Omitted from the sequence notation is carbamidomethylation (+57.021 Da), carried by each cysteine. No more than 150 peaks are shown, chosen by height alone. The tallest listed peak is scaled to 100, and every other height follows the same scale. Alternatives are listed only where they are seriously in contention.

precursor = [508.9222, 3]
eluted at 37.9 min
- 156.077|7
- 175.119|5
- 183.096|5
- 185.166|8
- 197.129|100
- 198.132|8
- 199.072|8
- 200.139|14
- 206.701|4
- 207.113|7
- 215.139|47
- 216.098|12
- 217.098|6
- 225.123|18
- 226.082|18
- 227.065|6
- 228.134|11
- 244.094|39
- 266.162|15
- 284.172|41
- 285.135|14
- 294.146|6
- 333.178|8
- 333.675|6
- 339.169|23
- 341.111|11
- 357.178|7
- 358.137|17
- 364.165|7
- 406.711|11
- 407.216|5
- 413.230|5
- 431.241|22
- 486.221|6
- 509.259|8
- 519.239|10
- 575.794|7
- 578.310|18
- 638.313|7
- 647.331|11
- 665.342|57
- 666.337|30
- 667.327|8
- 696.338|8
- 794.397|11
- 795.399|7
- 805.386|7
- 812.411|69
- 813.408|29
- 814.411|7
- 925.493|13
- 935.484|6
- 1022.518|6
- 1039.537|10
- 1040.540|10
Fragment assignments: 200.139 internal LN-28 | 215.139 a2 | 216.098 internal NE-28 | 225.123 b2-18 | 226.082 internal NE-18 | 228.134 internal LN | 244.094 internal NE | 266.162 y2-18 | 284.172 y2 | 285.135 internal FH | 333.178 y5^2 | 339.169 b3-18 | 357.178 b3 | 358.137 internal NEN | 406.711 y6^2 | 407.216 y6^2 13C | 413.230 y3-18 | 431.241 y3 | 486.221 b4 | 519.239 internal SFFH | 575.794 y9-18^2 | 578.310 y4 | 647.331 y5-18 | 665.342 y5 | 794.397 y6-18 | 795.399 y6-18 13C | 812.411 y6 | 813.408 y6 13C | 814.411 y6 13C2 | 925.493 y7 | 1022.518 y8-17 | 1039.537 y8 | 1040.540 y8 13C
Potential peptides:
#1 ELNENIFSFFHK | 98%
Modifications: none; Molecular formula: C72H101N17O20; Mass error: +2.5 ppm; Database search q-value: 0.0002; Order not fixed by the main ion series: E1-N3, H11-K12

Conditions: Conditions of this sample: organism: Plasmodium falciparum; strain: NF54; extract: streptavidin pull-down of biotinylated proteins; method: nanoLC-MS/MS Orbitrap Exploris 480 DDA positive mode. Protease: trypsin. Fragmentation method: HCD.